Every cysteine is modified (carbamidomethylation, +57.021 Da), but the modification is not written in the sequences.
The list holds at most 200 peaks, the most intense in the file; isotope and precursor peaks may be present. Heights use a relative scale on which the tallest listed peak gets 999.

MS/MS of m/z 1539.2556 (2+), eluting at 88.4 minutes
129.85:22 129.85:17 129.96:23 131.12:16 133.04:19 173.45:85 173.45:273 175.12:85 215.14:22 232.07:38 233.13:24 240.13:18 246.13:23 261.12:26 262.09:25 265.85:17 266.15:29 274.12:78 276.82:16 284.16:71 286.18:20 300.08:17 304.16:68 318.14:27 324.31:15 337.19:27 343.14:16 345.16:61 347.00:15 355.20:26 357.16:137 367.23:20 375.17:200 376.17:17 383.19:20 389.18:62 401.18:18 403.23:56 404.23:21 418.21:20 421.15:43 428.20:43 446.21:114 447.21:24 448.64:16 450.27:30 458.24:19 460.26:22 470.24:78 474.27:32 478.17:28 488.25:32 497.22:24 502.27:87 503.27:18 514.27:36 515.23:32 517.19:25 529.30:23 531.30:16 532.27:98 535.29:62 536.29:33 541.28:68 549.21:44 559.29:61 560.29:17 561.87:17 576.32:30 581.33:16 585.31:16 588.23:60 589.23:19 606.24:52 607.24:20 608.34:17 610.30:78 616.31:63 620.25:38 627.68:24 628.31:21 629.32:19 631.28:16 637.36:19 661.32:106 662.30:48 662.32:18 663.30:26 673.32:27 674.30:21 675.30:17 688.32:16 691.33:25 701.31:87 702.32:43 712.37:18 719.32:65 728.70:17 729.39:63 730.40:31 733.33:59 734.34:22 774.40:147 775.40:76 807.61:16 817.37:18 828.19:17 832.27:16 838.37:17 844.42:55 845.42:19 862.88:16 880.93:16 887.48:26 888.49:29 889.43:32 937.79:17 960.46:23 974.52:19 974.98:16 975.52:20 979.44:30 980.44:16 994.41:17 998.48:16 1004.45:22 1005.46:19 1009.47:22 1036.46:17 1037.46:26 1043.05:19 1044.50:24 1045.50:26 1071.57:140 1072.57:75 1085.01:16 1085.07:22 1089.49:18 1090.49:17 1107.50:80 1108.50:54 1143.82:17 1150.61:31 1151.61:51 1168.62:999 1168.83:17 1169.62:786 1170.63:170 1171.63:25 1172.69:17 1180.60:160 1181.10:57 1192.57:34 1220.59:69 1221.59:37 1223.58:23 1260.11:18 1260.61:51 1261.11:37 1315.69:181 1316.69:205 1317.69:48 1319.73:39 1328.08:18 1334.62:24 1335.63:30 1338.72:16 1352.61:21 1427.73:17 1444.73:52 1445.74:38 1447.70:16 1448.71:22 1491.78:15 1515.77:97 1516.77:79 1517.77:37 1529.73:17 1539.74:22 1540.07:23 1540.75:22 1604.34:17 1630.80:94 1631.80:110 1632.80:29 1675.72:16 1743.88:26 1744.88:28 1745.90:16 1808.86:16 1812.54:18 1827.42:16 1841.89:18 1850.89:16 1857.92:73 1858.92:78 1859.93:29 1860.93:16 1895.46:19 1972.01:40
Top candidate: LCTIACPYGAINIDAEFPPSIIEEVER (0.99)
Calculated mass: 3076.4886 Da
Error: +2.6 ppm
Explained intensity: 66%
Cleavages seen: 24 of 26
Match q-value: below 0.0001
Protein match: Hydrogenase-4 component A, iron-sulfur cluster containing subunit (hyfA, A0AA86ANB0)
Neutral mass: 3076.497 Da
Fragment assignments: imm(C(cam)) 133.04 | y1 175.12 | int(TI) 215.14 | int(AC) 232.07 | int(PY-CO) 233.13 | a2 246.13 | int(PY) 261.12 | int(CT) 262.09 | b2 274.12 | int(TIA) 286.18 | y2 304.16 | int(PYG) 318.14 | int(IAC) 345.16 | b3-H2O 357.16 | b3 375.17 | b3 isotope 376.17 | int(PYGA) 389.18 | y3 403.23 | y3 isotope 404.23 | int(CPY) 421.15 | int(CTIA) 446.21 | int(CTIA) isotope 447.21 | a4 460.26 | b4-H2O 470.24 | int(CPYG) 478.17 | b4 488.25 | int(PYGAI) 502.27 | int(PYGAI) isotope 503.27 | a5 531.30 | y4 532.27 | b5-H2O 541.28 | b5 559.29 | b5 isotope 560.29 | int(PYGAIN) 616.31 | int(PPSIIE) 637.36 | y5 661.32 | y5 isotope 662.32 | a6 691.33 | b6-H2O 701.31 | b6-H2O isotope 702.32 | b6 719.32 | y6 774.40 | y6 isotope 775.40 | y7 887.48 | y7 isotope 888.49 | y8 974.52 | y8 isotope 975.52 | b8 979.44 | b8 isotope 980.44 | b9 1036.46 | y9 1071.57 | y9 isotope 1072.57 | b10-H2O 1089.49 | b10-H2O isotope 1090.49 | b10 1107.50 | b10 isotope 1108.50 | y10-H2O 1150.61 | y10 1168.62 | y10 isotope 1169.62 | y10 2nd isotope 1170.63 | y10 3rd isotope 1171.63 | b11 1220.59 | b11 isotope 1221.59 | y22 2+ 1260.11 | y22 2+ isotope 1260.61 | y22 2+ 2nd isotope 1261.11 | y11 1315.69 | y11 isotope 1316.69 | y11 2nd isotope 1317.69 | b12 1334.62 | b12 isotope 1335.63 | y12 1444.73 | y12 isotope 1445.74 | b13 1447.70 | b13 isotope 1448.71 | y13 1515.77 | y13 isotope 1516.77 | y13 2nd isotope 1517.77 | y14 1630.80 | y14 isotope 1631.80 | y14 2nd isotope 1632.80 | y15 1743.88 | y15 isotope 1744.88 | y15 2nd isotope 1745.90 | y16 1857.92 | y16 isotope 1858.92 | y16 2nd isotope 1859.93 | y16 3rd isotope 1860.93

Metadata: Species listed for the study: Sulfurospirillum multivorans and Sulfurospirillum cavolei NBRC 109482. The sample: material: cells; extract: crude extract, short SDS gel cleanup. The protease used was trypsin. The fragmentation method was HCD, and the measurements were made on Orbitrap Fusion.